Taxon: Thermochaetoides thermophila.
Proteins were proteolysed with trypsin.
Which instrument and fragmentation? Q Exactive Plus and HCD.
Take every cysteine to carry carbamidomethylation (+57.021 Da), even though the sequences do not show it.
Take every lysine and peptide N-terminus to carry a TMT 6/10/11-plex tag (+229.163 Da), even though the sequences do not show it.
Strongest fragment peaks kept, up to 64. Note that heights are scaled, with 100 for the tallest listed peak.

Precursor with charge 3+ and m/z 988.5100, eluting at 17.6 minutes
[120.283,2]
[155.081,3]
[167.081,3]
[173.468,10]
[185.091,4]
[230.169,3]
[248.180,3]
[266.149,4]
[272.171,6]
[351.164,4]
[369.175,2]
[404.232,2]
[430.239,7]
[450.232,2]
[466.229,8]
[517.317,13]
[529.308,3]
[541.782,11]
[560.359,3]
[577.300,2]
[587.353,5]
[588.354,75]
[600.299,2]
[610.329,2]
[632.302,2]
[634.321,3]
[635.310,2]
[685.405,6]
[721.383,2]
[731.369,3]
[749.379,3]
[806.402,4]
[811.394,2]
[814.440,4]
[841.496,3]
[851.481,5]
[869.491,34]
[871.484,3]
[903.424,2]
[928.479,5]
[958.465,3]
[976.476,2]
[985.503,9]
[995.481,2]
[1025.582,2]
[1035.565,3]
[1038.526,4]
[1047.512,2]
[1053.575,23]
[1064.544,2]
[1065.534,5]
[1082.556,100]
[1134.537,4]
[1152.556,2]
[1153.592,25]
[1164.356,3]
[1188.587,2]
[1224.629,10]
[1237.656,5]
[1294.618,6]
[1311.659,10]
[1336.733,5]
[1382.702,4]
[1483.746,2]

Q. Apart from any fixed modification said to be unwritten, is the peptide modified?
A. No modifications to list.

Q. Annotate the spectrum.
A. 272.171: y(2); 430.239: y(4); 529.308: y(5); 814.440: y(8); 928.479: y(10); 985.503: y(11); 1082.556: y(12); 541.782: y(12)++; 1153.592: y(13); 577.300: y(13)++; 1224.629: y(14); 1311.659: y(15); 1382.702: y(16); 1483.746: y(17); 1188.587: y(27)++; 404.232: b(2); 517.317: b(3); 588.354: b(4); 685.405: b(5); 869.491: b(7); 1053.575: b(9); 1237.656: b(11); 1336.733: b(12); 1064.544: y(12)-H2O; 1065.534: y(12)-NH3; 851.481: b(7)-H2O; 1035.565: b(9)-H2O; 560.359: a(4); 841.496: a(7); 1025.582: a(9); 155.081: int PG; 167.081: int PS-H2O; 185.091: int PS; 266.149: int APP; 369.175: int PSPS; 466.229: int PPSPS; 230.169: whole tag

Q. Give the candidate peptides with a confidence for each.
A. SSLAPPSPSPSVGSTASAAPGGGPTSVGTPR (high)

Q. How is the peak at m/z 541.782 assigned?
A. Ion y(12)++ is the peak at m/z 541.782: the last 12 residues (PGGGPTSVGTPR), charge 2+.

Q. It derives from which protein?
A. Putative transcription initiation factor (CTHT_0041450, G0SA94, Chaetomium thermophilum), residues 387 to 417.

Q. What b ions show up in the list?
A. b2, b3, b4, b5, b7, b9, b11 and b12.

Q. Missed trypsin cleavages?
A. Missed cleavages: none.